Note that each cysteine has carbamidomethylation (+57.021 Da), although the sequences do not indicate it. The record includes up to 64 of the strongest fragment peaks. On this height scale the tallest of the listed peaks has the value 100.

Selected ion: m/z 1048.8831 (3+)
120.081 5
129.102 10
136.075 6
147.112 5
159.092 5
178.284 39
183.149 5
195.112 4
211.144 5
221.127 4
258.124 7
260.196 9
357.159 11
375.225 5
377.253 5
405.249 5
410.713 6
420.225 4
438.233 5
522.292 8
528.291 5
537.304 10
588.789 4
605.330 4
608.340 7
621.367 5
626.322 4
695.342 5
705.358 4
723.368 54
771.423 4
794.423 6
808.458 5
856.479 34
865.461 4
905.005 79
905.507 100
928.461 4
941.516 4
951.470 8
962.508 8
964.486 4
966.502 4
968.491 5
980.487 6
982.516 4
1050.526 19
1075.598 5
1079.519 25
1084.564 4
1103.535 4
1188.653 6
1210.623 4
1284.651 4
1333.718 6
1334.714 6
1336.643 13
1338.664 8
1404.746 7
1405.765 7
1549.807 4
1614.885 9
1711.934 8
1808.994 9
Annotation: 905.507 y16++ 13C | 905.005 y16++ | 856.479 y15++ | 1336.643 b13+ | 357.159 PMQ internal | 537.304 PPGSVV internal | 129.102 y1-H2O+ | 1808.994 y16+ | 1614.885 y14+ | 260.196 y2+ | 1711.934 y15+ | 522.292 y4+ | 258.124 b2+ | 1404.746 y12+ | 1334.714 y11+ 13C | 980.487 b10+ | 794.423 b8+ | 1333.718 y11+ | 405.249 PPPI internal | 438.233 PPGSV internal | 621.367 y5+ | 147.112 y1+ | 375.225 y3+ | 120.081 imm(F) | 695.342 b7+ | 159.092 imm(W) | 865.461 b9+ | 420.225 QPPP internal | 605.330 PPPIAE internal
Sequence: AWPPGSVVADPMQPPPIAEEIDLLVFDLK
Confidence in the match: confident
PTMs: none
Formula: C147H226N32O42S
Monoisotopic mass: 3143.6253 Da
Error: +0.7 ppm
Intensity explained: 57%
Backbone bonds with an ion: 15 of 28
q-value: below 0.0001
Organism: Mus musculus

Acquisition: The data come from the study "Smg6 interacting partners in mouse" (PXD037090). Organism of origin: Mus musculus. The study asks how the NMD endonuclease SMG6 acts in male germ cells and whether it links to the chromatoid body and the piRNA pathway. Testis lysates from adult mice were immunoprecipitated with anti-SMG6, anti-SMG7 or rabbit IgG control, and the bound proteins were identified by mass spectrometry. Sample details: material: chromatoid body from testis; genotype: control (Smg6 floxed, Ngn3-Cre negative); extract: DDX4 immunoprecipitation (chromatoid body isolation). The protease here was trypsin. The spectra come from LTQ Orbitrap Elite, and fragmentation was by HCD.